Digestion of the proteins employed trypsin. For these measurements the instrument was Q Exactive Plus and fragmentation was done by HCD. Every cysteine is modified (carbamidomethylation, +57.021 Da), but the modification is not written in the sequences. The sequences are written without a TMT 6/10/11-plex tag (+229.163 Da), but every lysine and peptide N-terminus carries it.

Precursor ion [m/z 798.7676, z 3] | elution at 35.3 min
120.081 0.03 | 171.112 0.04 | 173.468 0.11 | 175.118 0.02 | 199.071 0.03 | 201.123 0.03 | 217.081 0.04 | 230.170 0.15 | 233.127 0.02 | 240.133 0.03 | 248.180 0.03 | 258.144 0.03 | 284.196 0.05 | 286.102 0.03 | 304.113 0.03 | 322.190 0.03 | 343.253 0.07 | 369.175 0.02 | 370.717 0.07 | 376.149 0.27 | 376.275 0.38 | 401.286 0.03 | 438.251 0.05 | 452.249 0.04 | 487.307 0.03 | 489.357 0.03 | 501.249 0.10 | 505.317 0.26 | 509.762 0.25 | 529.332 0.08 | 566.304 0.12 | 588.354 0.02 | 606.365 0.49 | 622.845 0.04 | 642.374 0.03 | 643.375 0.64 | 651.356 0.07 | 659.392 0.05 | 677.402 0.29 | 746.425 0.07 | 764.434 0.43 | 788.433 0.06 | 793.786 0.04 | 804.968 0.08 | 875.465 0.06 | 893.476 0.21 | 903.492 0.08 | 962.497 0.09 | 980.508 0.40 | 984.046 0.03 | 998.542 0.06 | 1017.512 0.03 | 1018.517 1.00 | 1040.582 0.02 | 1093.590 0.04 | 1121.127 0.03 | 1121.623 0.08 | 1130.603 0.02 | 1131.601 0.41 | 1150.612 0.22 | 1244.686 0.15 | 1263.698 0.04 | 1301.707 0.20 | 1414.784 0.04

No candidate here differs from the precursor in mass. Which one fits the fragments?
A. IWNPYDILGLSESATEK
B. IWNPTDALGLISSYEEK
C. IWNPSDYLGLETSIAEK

Choice A, IWNPYDILGLSESATEK.

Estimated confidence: almost certain, 99%
Marked peaks: LG internal = 171.11, SE-18 internal = 199.07, LS internal = 201.12, SE internal = 217.08, intact tag = 230.17, GLS-18 internal = 240.13, GLS internal = 258.14, ILG internal = 284.20, SES-18 internal = 286.10, SES internal = 304.11, b1 = 343.25, PYD internal = 376.15, y1 = 376.28, y2-18 = 487.31, y2 = 505.32, b2 = 529.33, y3-18 = 588.35, y3 = 606.37, b3 = 643.38, y4-18 = 659.39, y4 = 677.40, y5-18 = 746.43, y5 = 764.43, y6-18 = 875.47, y6 = 893.48, b5 = 903.49, y7-18 = 962.50, y7 = 980.51, y16-18^2 = 1017.51, b6 = 1018.52, y8 = 1093.59, b7 = 1131.60, y9 = 1150.61, b8 = 1244.69, y10 = 1263.70, b9 = 1301.71, b10 = 1414.78